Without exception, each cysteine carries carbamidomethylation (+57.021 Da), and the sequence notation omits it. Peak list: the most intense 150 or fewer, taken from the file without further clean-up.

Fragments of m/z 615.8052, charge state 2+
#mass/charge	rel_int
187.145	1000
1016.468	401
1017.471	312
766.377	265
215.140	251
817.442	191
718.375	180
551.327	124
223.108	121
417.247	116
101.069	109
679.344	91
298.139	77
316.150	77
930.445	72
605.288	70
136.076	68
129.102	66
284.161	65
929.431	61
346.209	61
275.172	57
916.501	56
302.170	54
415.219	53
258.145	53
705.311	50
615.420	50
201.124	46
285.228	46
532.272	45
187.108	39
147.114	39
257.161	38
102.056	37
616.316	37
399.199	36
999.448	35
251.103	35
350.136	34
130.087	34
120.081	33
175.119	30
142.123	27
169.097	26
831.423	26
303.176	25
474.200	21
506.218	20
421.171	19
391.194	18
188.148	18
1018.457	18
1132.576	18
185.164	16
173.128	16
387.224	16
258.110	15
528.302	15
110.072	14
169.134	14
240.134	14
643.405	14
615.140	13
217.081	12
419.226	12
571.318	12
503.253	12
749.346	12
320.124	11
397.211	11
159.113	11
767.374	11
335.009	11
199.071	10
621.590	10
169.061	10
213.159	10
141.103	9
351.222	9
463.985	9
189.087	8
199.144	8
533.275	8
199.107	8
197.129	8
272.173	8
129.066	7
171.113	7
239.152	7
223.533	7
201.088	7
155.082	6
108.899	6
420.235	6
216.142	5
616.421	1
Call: TLSYSFDAAQK (confidence 99%)
Explained intensity: 65% | Backbone bonds with an ion: 9 of 10 | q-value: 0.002 | Neutral mass: 1229.596 Da | Residues the ladder does not order: T1-L2
Annotated peaks: 147.114 -> y1 +K, 275.172 -> y2 +Q, 346.209 -> y3 +A, 417.247 -> y4 +A, 532.272 -> y5 +D, 679.344 -> y6 +F, 766.377 -> y7 +S, 929.431 -> y8 +Y, 1016.468 -> y9 +S, 215.140 -> b2 +TL, 302.170 -> b3 +S, 129.102 -> y1-H2O, 130.087 -> y1-NH3, 257.161 -> y2-H2O, 258.145 -> y2-NH3, 749.346 -> y7-NH3, 999.448 -> y9-NH3, 197.129 -> b2-H2O, 284.161 -> b3-H2O, 187.145 -> a2, 173.128 -> int(LS-CO), 201.124 -> int(LS), 223.108 -> int(SY-CO), 251.103 -> int(SY), 258.110 -> int(DAA), 350.136 -> int(SFD), 421.171 -> int(SFDA), 120.081 -> imm(F), 136.076 -> imm(Y), 188.148 -> a2 M+1, 216.142 -> b2 M+1, 303.176 -> b3 M+1, 533.275 -> y5 M+1, 767.374 -> y7 M+1, 1017.471 -> y9 M+1

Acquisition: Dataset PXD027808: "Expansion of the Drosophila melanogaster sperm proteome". Source organism: Drosophila melanogaster. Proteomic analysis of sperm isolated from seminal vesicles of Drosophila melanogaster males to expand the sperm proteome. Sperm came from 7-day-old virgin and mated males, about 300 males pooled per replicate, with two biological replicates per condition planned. Recorded for this sample: strain: w1118; material: sperm from seminal vesicles; time: 7 days old; medium: cornmeal medium. The proteins underwent trypsin digestion. The experiment used Q Exactive as its mass spectrometer.